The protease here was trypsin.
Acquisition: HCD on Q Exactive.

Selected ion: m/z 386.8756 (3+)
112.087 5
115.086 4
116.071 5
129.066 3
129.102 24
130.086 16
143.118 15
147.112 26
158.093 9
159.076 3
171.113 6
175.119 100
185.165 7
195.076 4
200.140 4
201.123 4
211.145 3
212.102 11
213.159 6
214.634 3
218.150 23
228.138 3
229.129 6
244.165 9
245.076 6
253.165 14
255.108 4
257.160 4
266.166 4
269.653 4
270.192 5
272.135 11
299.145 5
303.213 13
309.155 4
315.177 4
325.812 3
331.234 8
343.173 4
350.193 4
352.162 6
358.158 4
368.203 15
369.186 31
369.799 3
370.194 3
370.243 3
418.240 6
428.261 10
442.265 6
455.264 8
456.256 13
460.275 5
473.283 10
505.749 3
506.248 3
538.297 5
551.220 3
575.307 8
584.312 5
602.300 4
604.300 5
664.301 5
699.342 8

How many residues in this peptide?
10 residues.

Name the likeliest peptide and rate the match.
IRGEQDELAK (0.99)

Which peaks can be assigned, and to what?
| m/z | ion |
|---|---|
| 147.112 | y1 |
| 129.102 | y1-H2O |
| 218.150 | y2 |
| 130.086 | y1-NH3 |
| 253.165 | b2-NH3 |
| 456.256 | b4 |
| 428.261 | a4 |
| 331.234 | y3 |
| 575.307 | y5 |
| 699.342 | b6 |
| 442.265 | y4-H2O |
| 270.192 | b2 |
| 112.087 | immonium R-NH3 |
| 460.275 | y4 |
| 584.312 | b5 |
| 201.123 | y2-NH3 |
| 343.173 | internal RGE |
| 358.158 | internal DEL |
| 200.140 | y2-H2O |

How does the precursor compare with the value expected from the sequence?
The m/z calculates to 386.8753, so the error is +0.8 ppm.

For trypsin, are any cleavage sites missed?
The sequence shows 1: after R2.

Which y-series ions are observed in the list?
y1, y2, y3, y4 and y5.